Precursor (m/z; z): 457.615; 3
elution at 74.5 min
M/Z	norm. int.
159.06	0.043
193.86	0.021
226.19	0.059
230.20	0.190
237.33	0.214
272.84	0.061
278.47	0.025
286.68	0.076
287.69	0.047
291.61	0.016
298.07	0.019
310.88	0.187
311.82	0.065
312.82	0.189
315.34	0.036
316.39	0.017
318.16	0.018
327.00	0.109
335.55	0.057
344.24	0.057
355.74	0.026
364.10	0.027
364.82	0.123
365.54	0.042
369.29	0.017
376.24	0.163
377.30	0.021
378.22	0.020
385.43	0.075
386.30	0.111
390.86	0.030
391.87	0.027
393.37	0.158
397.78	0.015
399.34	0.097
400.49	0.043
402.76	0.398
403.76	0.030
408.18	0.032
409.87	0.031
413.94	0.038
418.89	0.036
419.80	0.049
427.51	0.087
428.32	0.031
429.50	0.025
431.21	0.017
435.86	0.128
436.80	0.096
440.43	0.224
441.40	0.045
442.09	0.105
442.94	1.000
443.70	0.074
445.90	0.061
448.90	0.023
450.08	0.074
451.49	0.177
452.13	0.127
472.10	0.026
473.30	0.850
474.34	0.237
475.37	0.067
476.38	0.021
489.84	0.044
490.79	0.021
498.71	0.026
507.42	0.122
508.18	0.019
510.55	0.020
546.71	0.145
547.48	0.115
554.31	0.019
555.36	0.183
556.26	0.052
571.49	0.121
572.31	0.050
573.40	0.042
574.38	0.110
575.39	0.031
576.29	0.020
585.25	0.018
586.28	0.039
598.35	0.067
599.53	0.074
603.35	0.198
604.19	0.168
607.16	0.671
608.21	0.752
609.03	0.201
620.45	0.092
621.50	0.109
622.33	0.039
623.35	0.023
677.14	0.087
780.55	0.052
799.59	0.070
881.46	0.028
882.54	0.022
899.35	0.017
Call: [+229.1629]-RWPQTPK[+229.1629] [very strong]
PTMs: a TMT 6/10/11-plex tag on the N-terminus and a TMT 6/10/11-plex tag on K7; Chemical formula: C58[13C]8H105N15[15N]2O14; Theoretical neutral mass: 1369.8236 Da; Cleavages seen: 5 of 6; Protein: Proliferation marker protein Ki-67 (MKI67, P46013); Protein positions: 2301-2307; Neutral mass: 1369.823 Da; Stretches of unproven order: P3-Q4
Annotated peaks:
W immonium: 159.06
y2²⁺: 237.33
y1: 376.24
y1 M+1: 377.30
b1: 386.30
b4²⁺: 399.34
y2: 473.30
y2 M+1: 474.34
b2-NH3: 555.36
b2-NH3 M+1: 556.26
y3: 574.38
y3 M+1: 575.39
y5: 799.59

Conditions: Taxon: Homo sapiens. The study used BioID2 proximity labeling in intact cells to find proteins that selectively interact with the GTP-bound (active) form of Gαi1. Biotinylated proteins from cells expressing BioID2-tagged Gαi1 constructs, including a constitutively active mutant, were compared by TMT 10-plex quantitative proteomics. All conditions are multiplexed in one pooled, fractionated sample. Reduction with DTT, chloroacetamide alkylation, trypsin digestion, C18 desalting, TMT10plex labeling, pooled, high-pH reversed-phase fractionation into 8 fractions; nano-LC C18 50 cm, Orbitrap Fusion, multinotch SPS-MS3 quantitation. Protein cleavage by trypsin. Spectra from Orbitrap Fusion, fragmentation method CID. Fragment masses are of low resolution, good to about 0.5 m/z.